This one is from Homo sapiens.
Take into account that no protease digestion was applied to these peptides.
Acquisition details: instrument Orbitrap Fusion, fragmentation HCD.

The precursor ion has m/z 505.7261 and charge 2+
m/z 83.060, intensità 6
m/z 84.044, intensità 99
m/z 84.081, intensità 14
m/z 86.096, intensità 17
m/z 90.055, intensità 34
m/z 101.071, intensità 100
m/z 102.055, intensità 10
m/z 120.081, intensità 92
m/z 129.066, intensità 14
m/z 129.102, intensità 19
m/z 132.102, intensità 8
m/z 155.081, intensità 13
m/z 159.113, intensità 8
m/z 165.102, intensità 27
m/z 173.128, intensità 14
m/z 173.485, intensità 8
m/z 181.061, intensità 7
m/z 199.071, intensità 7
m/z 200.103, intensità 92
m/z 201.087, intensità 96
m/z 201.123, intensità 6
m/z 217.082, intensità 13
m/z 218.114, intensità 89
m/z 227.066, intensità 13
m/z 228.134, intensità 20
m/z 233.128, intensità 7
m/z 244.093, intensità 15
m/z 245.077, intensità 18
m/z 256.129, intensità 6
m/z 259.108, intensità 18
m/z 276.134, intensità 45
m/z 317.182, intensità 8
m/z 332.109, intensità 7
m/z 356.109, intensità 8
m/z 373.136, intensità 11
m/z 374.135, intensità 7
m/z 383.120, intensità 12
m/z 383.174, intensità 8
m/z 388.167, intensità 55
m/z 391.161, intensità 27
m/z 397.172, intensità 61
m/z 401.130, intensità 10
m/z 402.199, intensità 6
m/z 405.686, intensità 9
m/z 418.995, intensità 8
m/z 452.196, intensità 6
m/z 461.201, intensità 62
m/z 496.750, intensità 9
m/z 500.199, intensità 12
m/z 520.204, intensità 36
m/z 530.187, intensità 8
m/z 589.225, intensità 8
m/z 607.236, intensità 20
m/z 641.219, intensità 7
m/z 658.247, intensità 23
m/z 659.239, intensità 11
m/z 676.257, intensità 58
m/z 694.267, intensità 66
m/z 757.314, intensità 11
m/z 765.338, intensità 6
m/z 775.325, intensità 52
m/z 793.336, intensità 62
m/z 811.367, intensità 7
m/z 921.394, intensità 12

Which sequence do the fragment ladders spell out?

Precursor (2+) at m/z 505.7261: neutral mass 1009.438 Da.

y series, C-terminal residue first, counted from water plus a proton (19.018):
y1 90.055: +71.037 = A
y2 218.114: +128.059 = Q
y3 317.182: +99.068 = V
Gap between the last y ion and the whole peptide (MH+): 693.26 = residues not identified by this step

The b ions, taken from the N-terminus, build up from a proton (1.007):
b2 276.134: +275.127 = tentatively F + Q, or K + M(+15.99), order unknown
b3 391.161: +115.027 = D
b4 520.204: +129.043 = E
b5 607.236: +87.032 = S
b6 694.267: +87.031 = S
b7 793.336: +99.069 = V
b8 921.394: +128.058 = Q
From: last b ion; to: whole peptide (MH+ - H2O); difference: 71.04 = A

Result: [275.127 Da]DESSVQA, incomplete where a mass is shown.

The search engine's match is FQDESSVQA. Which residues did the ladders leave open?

FQ accounts for the 275.127 gap (calc. 275.127).
Its calculated mass is 1009.435 Da, and the precursor gives 1009.438.

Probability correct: 99%
What each peak is:
y_1+ +A 90.055
y_2+ +Q 218.114
y_3+ +V 317.182
b_2+ +FQ 276.134
b_3+ +D 391.161
b_4+ +E 520.204
b_5+ +S 607.236
b_6+ +S 694.267
b_7+ +V 793.336
b_8+ +Q 921.394
y_2-H2O+ 200.103
y_2-NH3+ 201.087
b_2-NH3+ 259.108
b_3-NH3+ 374.135
b_5-H2O+ 589.225
b_6-H2O+ 676.257
b_7-H2O+ 775.325
a_7+ 765.338
internal-ES-H2O 199.071
internal-ES 217.082
internal-DE-H2O 227.066
internal-VQ 228.134
internal-QD 244.093
internal-DE 245.077
internal-DES 332.109
internal-QDE 373.136
internal-SSVQ 402.199
imm E-H2O 84.044
imm Q 101.071
imm E 102.055
imm F 120.081